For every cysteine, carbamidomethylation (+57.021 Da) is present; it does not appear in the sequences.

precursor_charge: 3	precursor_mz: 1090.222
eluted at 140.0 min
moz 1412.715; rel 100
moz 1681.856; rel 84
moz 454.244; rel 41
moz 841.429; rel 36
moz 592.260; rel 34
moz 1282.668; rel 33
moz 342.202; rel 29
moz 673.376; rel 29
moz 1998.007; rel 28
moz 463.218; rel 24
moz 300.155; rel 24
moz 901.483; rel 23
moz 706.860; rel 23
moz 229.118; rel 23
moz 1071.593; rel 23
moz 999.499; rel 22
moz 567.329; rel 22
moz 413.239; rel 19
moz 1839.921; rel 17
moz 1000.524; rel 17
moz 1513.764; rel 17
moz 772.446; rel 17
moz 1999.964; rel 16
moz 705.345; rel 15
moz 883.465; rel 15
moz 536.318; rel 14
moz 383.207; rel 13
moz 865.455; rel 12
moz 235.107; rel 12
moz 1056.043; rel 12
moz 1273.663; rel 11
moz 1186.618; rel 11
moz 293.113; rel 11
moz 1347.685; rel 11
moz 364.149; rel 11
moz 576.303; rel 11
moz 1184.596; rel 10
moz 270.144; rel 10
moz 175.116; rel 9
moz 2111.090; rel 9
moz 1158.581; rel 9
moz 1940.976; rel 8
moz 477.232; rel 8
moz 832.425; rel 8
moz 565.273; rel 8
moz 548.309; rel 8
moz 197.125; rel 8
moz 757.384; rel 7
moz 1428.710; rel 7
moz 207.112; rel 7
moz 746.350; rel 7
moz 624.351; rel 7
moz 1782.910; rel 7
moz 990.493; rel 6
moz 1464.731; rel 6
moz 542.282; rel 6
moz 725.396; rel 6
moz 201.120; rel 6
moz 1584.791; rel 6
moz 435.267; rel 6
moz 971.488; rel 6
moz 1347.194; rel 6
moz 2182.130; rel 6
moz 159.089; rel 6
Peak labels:
  159.089 W immonium
  175.116 y1
  201.120 a2
  207.112 AY-CO internal
  229.118 b2
  235.107 AY internal
  270.144 TPA internal
  293.113 YE internal
  300.155 DIA internal
  342.202 b3
  364.149 AYE internal
  383.207 PVW internal
  413.239 b4
  435.267 y3
  454.244 PVWA internal
  463.218 DIAY internal
  477.232 IAYE internal
  536.318 y4
  548.309 a5
  567.329 PVWAI internal
  576.303 b5
  624.351 PVWAIG internal
  673.376 y5
  705.345 b6
  706.860 y12²⁺
  757.384 y13²⁺
  772.446 y6
  832.425 y15-H2O²⁺
  841.429 y15²⁺
  990.493 y19-H2O²⁺
  999.499 y19²⁺
  1056.043 y20²⁺
  1071.593 y9
  1158.581 b10
  1184.596 y22²⁺
  1186.618 y10
  1273.663 y24-H2O²⁺
  1282.668 y24²⁺
  1412.715 y12
  1428.710 y26²⁺
  1513.764 y13
  1584.791 y14
  1681.856 y15
  1782.910 y16
  1839.921 y17
  1940.976 y18
  1998.007 y19
  2111.090 y20
Hits:
* IDIAYEPVWAIGTGTPATPEDAVEVHTFIR, 0.99
Mods: none; Chemical formula: C150H226N36O46; Share of listed intensity explained: 82%; Backbone bonds with an ion: 22 of 29; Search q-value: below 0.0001; Precursor neutral mass: 3267.644 Da; Order taken from the database: I1-D2, P7-V8, W9-A10, P19-E20, A22-E24, F28-I29

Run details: The sample under study is from Aquifex aeolicus. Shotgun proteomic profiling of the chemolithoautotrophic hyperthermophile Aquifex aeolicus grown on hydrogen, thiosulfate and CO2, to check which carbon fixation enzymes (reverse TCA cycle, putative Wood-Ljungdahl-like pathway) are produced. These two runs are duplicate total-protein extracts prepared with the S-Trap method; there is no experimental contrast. The digest was prepared with trypsin. Fragmentation was carried out by HCD, with Q Exactive as the instrument.